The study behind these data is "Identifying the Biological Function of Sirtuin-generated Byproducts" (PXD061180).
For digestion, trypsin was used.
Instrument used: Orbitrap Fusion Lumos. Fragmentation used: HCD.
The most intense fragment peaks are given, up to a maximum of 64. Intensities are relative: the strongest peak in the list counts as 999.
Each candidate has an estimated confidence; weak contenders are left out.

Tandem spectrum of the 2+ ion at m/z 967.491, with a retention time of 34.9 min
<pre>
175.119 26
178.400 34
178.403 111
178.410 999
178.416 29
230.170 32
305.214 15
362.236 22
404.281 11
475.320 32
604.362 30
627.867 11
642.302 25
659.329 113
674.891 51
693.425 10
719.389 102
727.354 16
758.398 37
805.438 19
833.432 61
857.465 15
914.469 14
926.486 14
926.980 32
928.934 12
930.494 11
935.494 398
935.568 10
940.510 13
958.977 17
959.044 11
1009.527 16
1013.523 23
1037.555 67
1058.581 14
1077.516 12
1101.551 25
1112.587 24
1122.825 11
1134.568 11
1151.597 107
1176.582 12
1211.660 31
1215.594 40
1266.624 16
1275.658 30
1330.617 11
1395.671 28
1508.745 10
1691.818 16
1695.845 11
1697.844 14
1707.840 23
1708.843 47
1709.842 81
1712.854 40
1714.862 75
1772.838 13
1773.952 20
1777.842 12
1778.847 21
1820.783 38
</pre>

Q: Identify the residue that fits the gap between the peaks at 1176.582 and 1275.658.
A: Difference 99.076, in line with valine (V) (residue mass 99.068).

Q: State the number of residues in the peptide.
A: Residues: 14.

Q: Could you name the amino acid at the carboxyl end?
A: The residue is arginine (R).

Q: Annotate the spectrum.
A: y1 (175.119), y5 (659.329), y6 (758.398), y7 (857.465), y9 (1101.551), y10 (1215.594), y11 (1330.617), b1 (362.236), b2 (475.320), b3 (604.362), b4 (719.389), b5 (833.432), b7 (1077.516), b8 (1176.582), b9 (1275.658), y5-NH3 (642.302), y9-CH4SO (1037.555), y10-CH4SO (1151.597), y11-CH4SO (1266.624), y12-CH4SO (1395.671), y13-CH4SO (1508.745), b7-CH4SO (1013.523), b8-CH4SO (1112.587), b9-CH4SO (1211.660), a5 (805.438), prec-CH4SO++ (935.494), prec-NH3++ (958.977), intact tag (305.214)

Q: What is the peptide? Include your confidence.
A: (tmtpro)-GIEDNPM(ox)VVPLC(cam)NR
Assignment confidence: near certain

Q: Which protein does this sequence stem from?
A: Valine--tRNA ligase (VARS1, P26640), residues 652 to 665.

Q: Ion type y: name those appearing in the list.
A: y1, y5, y6, y7, y9, y10 and y11.